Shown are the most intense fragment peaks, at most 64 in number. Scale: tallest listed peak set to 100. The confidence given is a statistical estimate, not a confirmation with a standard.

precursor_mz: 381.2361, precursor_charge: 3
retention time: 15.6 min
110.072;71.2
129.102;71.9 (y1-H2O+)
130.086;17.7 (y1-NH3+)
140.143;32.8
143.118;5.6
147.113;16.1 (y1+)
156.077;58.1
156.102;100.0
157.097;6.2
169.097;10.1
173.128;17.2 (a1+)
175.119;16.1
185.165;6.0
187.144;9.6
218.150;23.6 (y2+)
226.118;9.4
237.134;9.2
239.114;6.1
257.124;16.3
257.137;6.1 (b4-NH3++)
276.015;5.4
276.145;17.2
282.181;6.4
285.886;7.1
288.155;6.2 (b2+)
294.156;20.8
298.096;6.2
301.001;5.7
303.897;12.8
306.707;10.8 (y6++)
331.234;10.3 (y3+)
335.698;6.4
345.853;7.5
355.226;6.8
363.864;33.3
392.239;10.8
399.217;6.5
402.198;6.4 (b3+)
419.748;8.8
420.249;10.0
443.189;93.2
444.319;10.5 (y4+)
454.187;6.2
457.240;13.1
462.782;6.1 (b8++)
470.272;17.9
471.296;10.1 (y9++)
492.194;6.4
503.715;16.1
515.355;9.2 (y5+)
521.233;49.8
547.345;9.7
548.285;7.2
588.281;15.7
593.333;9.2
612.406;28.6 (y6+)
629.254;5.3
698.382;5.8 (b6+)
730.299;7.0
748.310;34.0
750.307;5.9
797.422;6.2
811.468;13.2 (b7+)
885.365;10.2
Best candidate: K(lac)SNKPALIAK
Confidence: probable
Competing matches: none
Chemical formula: C51H92N14O15
Share of listed intensity explained: 24%
Bonds covered: 9 of 9
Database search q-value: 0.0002
Measured neutral mass: 1140.686 Da
Stretches of unproven order: none

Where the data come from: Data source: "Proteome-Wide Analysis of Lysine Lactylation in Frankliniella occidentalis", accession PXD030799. The sample under study is from Frankliniella sp. BIOUG14947-G11. Survey of lysine lactylation across the proteome of the western flower thrips, a vector of plant viruses. Whole thrips proteins were digested and lactylated peptides were enriched with an anti-lactyllysine antibody; there are no experimental groups. Recorded for this sample: material: whole insect; extract: anti-lactyllysine immunoaffinity enrichment. Proteins were digested with trypsin. Which instrument and fragmentation? Q Exactive HF and HCD.